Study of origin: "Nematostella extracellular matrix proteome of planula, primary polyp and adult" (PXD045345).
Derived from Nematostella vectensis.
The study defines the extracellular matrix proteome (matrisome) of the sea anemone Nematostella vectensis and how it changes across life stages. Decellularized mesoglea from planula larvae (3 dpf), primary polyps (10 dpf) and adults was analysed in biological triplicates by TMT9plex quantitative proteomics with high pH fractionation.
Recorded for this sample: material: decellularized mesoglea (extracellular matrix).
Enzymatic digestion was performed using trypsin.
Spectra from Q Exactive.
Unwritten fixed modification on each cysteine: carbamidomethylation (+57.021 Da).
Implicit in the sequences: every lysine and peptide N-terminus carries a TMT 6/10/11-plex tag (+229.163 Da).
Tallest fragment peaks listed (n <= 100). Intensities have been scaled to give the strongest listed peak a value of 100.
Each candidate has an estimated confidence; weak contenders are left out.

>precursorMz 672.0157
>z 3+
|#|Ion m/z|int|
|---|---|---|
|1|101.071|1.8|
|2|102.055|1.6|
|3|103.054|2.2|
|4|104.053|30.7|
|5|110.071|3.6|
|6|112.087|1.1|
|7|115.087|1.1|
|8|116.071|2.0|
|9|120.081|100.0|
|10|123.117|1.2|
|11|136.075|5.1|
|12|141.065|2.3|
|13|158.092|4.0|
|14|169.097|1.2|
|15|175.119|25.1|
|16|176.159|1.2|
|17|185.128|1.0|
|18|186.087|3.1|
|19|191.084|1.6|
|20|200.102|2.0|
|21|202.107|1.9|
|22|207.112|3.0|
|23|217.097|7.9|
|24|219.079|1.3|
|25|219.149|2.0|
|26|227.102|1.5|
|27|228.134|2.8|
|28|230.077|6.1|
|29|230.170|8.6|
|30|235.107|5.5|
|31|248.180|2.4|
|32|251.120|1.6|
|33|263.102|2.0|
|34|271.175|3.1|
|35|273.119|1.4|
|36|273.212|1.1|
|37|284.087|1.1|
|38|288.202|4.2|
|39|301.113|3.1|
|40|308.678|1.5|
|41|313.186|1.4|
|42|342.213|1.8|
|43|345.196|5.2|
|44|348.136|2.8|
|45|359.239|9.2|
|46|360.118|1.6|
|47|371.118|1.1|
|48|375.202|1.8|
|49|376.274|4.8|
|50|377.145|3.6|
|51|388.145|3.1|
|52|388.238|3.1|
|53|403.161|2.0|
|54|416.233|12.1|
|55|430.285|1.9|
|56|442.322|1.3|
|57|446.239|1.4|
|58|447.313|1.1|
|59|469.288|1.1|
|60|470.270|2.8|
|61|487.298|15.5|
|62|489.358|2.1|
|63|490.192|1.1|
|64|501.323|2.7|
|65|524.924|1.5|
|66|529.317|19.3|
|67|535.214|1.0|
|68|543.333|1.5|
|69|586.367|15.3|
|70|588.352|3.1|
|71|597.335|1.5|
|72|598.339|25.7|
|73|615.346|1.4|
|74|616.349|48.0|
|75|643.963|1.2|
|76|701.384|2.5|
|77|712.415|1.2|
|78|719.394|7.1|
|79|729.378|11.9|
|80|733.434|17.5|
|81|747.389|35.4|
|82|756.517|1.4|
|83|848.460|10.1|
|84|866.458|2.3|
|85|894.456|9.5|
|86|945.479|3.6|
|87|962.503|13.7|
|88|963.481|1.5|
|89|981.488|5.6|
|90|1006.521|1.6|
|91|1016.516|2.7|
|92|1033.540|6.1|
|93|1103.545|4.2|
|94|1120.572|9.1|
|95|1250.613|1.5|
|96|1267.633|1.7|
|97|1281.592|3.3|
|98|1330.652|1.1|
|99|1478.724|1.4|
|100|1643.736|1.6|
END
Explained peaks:
175.119: y1 +R
288.202: y2 +L
359.239: y3 +A
487.298: y4 +Q
586.367: y5 +V
733.434: y6 +F
848.460: y7 +D
962.503: y8 +N
1033.540: y9 +A
1120.572: y10 +S
1267.633: y11 +F
345.196: b1 +D
416.233: b2 +A
529.317: b3 +L
616.349: b4 +S
747.389: b5 +M
894.456: b6 +F
981.488: b7 +S
1281.592: b10 +AND
158.092: y1-NH3
271.175: y2-NH3
342.213: y3-NH3
469.288: y4-H2O
470.270: y4-NH3
945.479: y8-NH3
1016.516: y9-NH3
1103.545: y10-NH3
1250.613: y11-NH3
598.339: b4-H2O
729.378: b5-H2O
963.481: b7-H2O
388.238: a2
501.323: a3
588.352: a4
719.394: a5
866.458: a6
185.128: int AL
186.087: int AN
191.084: int SM-CO
200.102: int QA
207.112: int FS-CO
217.097: int FS-H2O
219.079: int SM
228.134: int VQ
230.077: int ND
235.107: int FS
263.102: int DF
273.119: int SAN
301.113: int AND
313.186: int QAL
375.202: int FVQ
377.145: int NDF
388.145: int SAND
446.239: int FVQA
101.071: imm. Q
104.053: imm. M
112.087: imm. R-NH3
120.081: imm. F
230.170: cleaved tag
Leading candidate: DALSMFSANDFVQALR, 0.99
Mods: only the fixed ones
Theoretical neutral mass: 2013.0193 Da
Intensity explained: 88%
Bonds covered: 15 of 15
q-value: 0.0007
Source protein: Uncharacterized protein (NEMVEDRAFT_v1g188642, A7SDW7)
Protein's organism: Nematostella vectensis
Precursor neutral mass: 2013.025 Da
Order not shown by the fragments: none